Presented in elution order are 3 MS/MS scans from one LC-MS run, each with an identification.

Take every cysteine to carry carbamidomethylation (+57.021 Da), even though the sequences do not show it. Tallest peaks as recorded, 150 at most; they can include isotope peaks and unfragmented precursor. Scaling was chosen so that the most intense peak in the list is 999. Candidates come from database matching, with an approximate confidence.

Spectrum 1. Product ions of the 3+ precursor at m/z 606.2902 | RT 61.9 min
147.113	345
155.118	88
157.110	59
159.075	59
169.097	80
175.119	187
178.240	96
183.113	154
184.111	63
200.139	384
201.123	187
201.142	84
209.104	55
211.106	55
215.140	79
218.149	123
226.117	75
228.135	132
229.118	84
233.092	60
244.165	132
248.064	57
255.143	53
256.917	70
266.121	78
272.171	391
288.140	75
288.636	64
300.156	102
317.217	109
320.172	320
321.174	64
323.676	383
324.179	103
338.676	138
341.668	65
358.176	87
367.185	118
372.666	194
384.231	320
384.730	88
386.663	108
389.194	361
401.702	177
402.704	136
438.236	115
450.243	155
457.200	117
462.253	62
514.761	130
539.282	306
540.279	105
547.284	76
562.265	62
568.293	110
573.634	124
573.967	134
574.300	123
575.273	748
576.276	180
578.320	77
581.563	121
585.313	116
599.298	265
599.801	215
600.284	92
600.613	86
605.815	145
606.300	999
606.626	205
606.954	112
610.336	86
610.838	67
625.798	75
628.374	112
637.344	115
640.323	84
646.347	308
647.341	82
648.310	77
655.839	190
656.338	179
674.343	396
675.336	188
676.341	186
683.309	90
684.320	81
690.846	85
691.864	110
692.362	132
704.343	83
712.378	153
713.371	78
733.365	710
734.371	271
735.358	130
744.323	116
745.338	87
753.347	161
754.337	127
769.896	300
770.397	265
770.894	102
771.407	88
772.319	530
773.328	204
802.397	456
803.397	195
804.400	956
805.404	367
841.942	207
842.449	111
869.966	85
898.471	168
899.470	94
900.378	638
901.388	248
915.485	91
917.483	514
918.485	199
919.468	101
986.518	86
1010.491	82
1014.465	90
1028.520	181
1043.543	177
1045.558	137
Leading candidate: RYS[Phospho]WVQLAGHTGSFK
Confidence in the match: 99%
Share of listed intensity explained: 49% | Cleavages seen: 9 of 14 | Observed mass: 1815.849 Da | Order not shown by the fragments: R1-Y2, S3-V5, G12-F14
Fragment matches:
mz,ion
147.113,y1
159.075,internal TG
200.139,internal VQ-CO
201.142,internal VQ-CO iso1
211.106,y4-NH3²⁺
228.135,internal VQ
288.140,b4-H3PO4²⁺
320.172,b2
321.174,b2 iso1
338.676,y6²⁺
358.176,y7-H2O²⁺
367.185,y7²⁺
386.663,b5²⁺
389.194,b3-H3PO4
401.702,b6-H3PO4²⁺
438.236,y4
450.243,y9-H2O²⁺
514.761,y10-NH3²⁺
539.282,y5
573.634,precursor-H3PO4³⁺
573.967,precursor-H3PO4³⁺ iso1
574.300,precursor-H3PO4³⁺ iso2
575.273,b4-H3PO4
576.276,b4-H3PO4 iso1
600.284,precursor-H2O³⁺
600.613,precursor-H2O³⁺ iso1
674.343,b5-H3PO4
733.365,y7
734.371,y7 iso1
744.323,a5
772.319,b5
773.328,b5 iso1
802.397,b6-H3PO4
803.397,b6-H3PO4 iso1
804.400,y8
805.404,y8 iso1
900.378,b6
901.388,b6 iso1
915.485,b7-H3PO4
917.483,y9
918.485,y9 iso1
986.518,b8-H3PO4
1028.520,y10-NH3
1043.543,b9-H3PO4

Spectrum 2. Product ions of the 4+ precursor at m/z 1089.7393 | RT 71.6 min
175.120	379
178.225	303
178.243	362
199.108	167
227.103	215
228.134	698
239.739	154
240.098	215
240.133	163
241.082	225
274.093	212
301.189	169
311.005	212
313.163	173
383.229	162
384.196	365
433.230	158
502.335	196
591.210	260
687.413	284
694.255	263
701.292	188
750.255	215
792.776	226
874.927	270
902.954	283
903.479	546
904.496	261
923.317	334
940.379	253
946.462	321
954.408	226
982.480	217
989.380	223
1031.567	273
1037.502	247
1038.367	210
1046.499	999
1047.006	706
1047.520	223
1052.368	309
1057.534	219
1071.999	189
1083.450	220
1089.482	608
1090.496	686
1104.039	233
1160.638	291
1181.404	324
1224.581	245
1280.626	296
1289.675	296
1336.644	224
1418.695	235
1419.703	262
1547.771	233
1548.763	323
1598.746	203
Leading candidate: SRS[Phospho]APDGGDEETQEQLQDQIAESGSIEEEEKTDNATLLR
Confidence in the match: 85%
Not ruled out: S[Phospho]RSAPDGGDEETQEQLQDQIAESGSIEEEEKTDNATLLR (prob. 10%)
Same sequence; the site is what is uncertain.
Share of listed intensity explained: 52% | Cleavages seen: 17 of 38 | Observed mass: 4354.928 Da | Order not shown by the fragments: S1-D6, G7-D9, T12-Q17, D18-I20, A21-E22, G24-I26, T32-D33, N34-A35, T36-L38
Fragment matches (top candidate):
mz,ion
175.120,y1
313.163,b3-H3PO4
384.196,b4-H3PO4
502.335,y4
591.210,b11²⁺
687.413,y6
694.255,b6
902.954,y16²⁺
903.479,y8
923.317,b9
946.462,y17²⁺
954.408,b10-H3PO4
1031.567,y9
1037.502,y19-H2O²⁺
1046.499,y19²⁺
1047.006,y19²⁺ iso1
1052.368,b10
1083.450,b11-H3PO4
1160.638,y10
1181.404,b11
1224.581,y22²⁺
1289.675,y11
1336.644,y24-NH3²⁺
1418.695,y12
1419.703,y12 iso1
1547.771,y13
1548.763,y13 iso1

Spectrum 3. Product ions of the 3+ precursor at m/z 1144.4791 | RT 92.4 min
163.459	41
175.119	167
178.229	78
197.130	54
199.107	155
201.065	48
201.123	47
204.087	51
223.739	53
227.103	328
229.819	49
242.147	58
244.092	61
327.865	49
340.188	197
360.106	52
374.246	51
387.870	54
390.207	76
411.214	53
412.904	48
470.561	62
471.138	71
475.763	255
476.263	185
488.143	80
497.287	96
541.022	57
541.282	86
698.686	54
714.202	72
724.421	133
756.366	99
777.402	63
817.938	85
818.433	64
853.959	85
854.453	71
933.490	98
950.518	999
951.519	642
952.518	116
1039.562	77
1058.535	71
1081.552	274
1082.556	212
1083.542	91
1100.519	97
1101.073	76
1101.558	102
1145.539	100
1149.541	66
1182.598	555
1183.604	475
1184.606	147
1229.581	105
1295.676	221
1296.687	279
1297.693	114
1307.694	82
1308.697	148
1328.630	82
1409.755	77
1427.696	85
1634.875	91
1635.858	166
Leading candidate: GDMS[Phospho]DEDDENEFFDAPEIITMPENLGHKR
Confidence in the match: 90%
Share of listed intensity explained: 68% | Cleavages seen: 8 of 28 | Observed mass: 3430.415 Da | Order not shown by the fragments: G1-A15, P16-I18, P22-E23, N24-L25, G26-K28
Fragment matches:
mz,ion
175.119,y1
199.107,internal PE-CO
227.103,internal PE
244.092,internal EN
340.188,internal PEI
360.106,internal DED
475.763,y8²⁺
476.263,y8²⁺ iso1
488.143,b5-H3PO4
497.287,y4
541.282,y9²⁺
724.421,y6
817.938,y14²⁺
818.433,y14²⁺ iso1
933.490,y8-NH3
950.518,y8
951.519,y8 iso1
952.518,y8 iso2
1081.552,y9
1082.556,y9 iso1
1182.598,y10
1183.604,y10 iso1
1184.606,y10 iso2
1295.676,y11
1296.687,y11 iso1
1297.693,y11 iso2
1634.875,y14

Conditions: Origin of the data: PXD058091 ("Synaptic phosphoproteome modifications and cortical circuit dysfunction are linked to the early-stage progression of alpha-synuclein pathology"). The material is from Mus musculus. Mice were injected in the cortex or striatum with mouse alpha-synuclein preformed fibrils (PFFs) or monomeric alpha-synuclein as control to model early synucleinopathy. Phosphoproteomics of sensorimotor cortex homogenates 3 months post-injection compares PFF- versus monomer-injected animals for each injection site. Conditions of this sample: strain: C57; material: sensorimotor cortex homogenate; treatment: alpha-synuclein preformed fibrils; time: 3 months post-injection; extract: phosphopeptide enrichment (PolyMAC). Digestion enzyme: trypsin. Measured on Orbitrap Fusion Lumos (HCD).